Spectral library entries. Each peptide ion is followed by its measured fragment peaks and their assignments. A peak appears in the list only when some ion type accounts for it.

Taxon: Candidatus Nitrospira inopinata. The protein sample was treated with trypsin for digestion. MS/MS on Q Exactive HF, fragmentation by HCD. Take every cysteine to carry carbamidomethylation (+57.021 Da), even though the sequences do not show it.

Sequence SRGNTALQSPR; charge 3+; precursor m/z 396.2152
84.045 17 imm(Q-NH3)
86.097 95 imm(L/I)
101.072 11 imm(Q)
158.093 5 y1-NH3
175.119 31 y1
227.114 14 b2-NH3
235.130 9 y4-H2O++
242.150 7 internal LQ
249.625 24 b5-H2O++
255.145 26 y2-NH3
258.630 12 b5++
272.172 20 y2
285.143 8 b6-H2O++
285.635 6 b6-NH3++
294.149 5 b6++
342.178 8 y3-NH3
359.204 43 y3
415.205 16 b4
469.251 18 y4-H2O
470.235 22 y4-NH3
487.263 100 y4
488.260 28 a5
498.242 24 b5-H2O
516.253 64 b5
559.296 27 a6
569.281 8 b6-H2O
570.261 4 b6-NH3
587.290 82 b6
600.347 86 y5
671.383 8 y6
672.380 14 a7
700.373 11 b7
ID confidence: 99%

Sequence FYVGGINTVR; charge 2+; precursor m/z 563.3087
86.097 10 imm(L/I)
112.087 1 imm(R-NH3)
120.081 60 imm(F)
129.103 3 internal VG-CO
136.076 70 imm(Y)
157.098 3 internal VG
158.093 2 y1-NH3
175.119 15 y1
201.124 1 internal TV
214.119 1 internal VGG
216.098 1 internal NT
228.135 1 internal IN
235.145 8 internal YV-CO
257.162 1 y2-NH3
263.140 2 internal YV
274.188 2 y2
283.145 100 a2
311.140 39 b2
375.235 2 y3
472.253 3 y4-NH3
489.279 7 y4
602.363 3 y5
659.385 12 y6
699.379 3 y7-NH3
716.406 80 y7
797.466 1 y8-H2O
798.448 2 y8-NH3
815.475 79 y8
978.539 6 y9
ID confidence: 99%

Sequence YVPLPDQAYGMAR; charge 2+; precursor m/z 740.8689
136.076 40 imm(Y)
175.119 11 y1
183.150 73 internal PL-CO
185.092 4 internal PD-CO
197.129 2 internal VP
211.145 26 internal PL
213.088 10 internal PD
235.145 43 a2
246.157 3 y2
263.140 15 b2
341.146 11 internal PDQ
360.192 6 b3
377.197 1 y3
412.184 6 internal PDQA
434.219 11 y4
495.727 2 y9-H2O++
496.221 4 y9-NH3++
504.733 47 y9++
561.275 6 y10++
575.246 2 internal PDQAY
597.282 14 y5
609.800 3 y11++
668.320 13 y6
779.352 4 y7-NH3
796.379 28 y7
894.372 2 y8-NH3
911.405 15 y8
991.432 3 y9-NH3
1008.459 100 y9
1121.544 5 y10
1201.578 1 y11-NH3
1218.597 37 y11
ID confidence: 99%

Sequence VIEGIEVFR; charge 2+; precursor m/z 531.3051
84.045 2 imm(E-H2O)
86.097 100 imm(L/I)
102.056 6 imm(E)
120.081 3 imm(F)
143.118 1 internal GI-CO
158.093 2 y1-NH3
159.077 1 internal EG-CO
171.113 1 internal GI
175.119 13 y1
185.165 94 a2
187.072 2 internal EG
201.123 2 internal EV-CO
213.160 26 b2
215.140 7 internal IE-CO
229.119 2 internal EV
243.134 6 internal IE
282.145 2 internal IEG-H2O
300.156 5 internal IEG
305.161 5 y2-NH3
322.188 5 y2
342.203 3 b3
371.229 1 a4
399.224 3 b4
404.229 1 y3-NH3
421.256 10 y3
429.200 2 internal EGIE
550.299 13 y4
663.383 4 y5
720.405 35 y6
831.437 9 y7-H2O
849.448 72 y7
962.532 6 y8
ID confidence: 99%

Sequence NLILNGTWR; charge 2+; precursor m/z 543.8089
86.097 70 imm(L/I)
87.056 3 a1
158.093 3 y1-NH3
159.092 3 imm(W)
175.119 19 y1
199.181 8 internal LI-CO
200.140 100 a2
211.108 3 b2-NH3
227.176 4 internal LI
228.135 59 b2
323.209 3 b3-H2O
324.192 3 b3-NH3
341.219 28 b3
344.172 5 y2-NH3
519.268 10 y4
616.285 5 y5-NH3
633.311 31 y5
729.368 5 y6-NH3
746.396 74 y6
859.480 54 y7
912.491 3 b8
ID confidence: 99%